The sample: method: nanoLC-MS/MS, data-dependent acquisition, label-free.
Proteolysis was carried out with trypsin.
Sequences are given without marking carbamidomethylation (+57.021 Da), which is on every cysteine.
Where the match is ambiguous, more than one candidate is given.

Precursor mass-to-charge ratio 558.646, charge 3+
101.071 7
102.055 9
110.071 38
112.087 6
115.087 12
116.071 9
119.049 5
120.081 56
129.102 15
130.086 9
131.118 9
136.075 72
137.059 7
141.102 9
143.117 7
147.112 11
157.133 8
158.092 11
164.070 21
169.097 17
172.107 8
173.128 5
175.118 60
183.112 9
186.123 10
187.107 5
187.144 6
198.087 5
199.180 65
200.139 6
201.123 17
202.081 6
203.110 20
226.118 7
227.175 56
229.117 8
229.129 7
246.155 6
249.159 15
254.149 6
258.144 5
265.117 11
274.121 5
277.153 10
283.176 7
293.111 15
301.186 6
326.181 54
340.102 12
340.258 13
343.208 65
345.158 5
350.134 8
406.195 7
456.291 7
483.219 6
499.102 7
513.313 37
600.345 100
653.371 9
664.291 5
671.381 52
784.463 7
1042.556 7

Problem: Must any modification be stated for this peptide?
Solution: Nope.

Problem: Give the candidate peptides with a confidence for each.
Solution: LLIYEGSNLASGIPAR - high, 99%

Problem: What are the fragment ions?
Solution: y1 (175.118), y2 (246.155), y3 (343.208), y3++ (172.107), y4 (456.291), y5 (513.313), y6 (600.345), y7 (671.381), y8 (784.463), y11 (1042.556), b2 (227.175), b3 (340.258), y1-NH3 (158.092), y2-NH3 (229.129), y3-NH3 (326.181), y7-H2O (653.371), a2 (199.180), internal PA-CO (141.102), internal PA (169.097), internal SN (202.081), internal IY-CO (249.159), internal SGI (258.144), internal YE-CO (265.117), internal IY (277.153), internal YE (293.111), internal YEG (350.134), internal IYE (406.195), imm E (102.055), imm R-NH3 (112.087), imm Y (136.075)

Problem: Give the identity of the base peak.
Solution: That's y6 at m/z 600.345, in other words the last 6 residues (SGIPAR), charge 1+.

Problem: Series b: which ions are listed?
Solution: b2 and b3.

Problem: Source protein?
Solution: Immunoglobulin kappa variable like 14 (Igkvl11, F1LUS1), residues 49 to 64.

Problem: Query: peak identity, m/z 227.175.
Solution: m/z 227.175, ion b2, the first 2 residues (LL), charge 1+.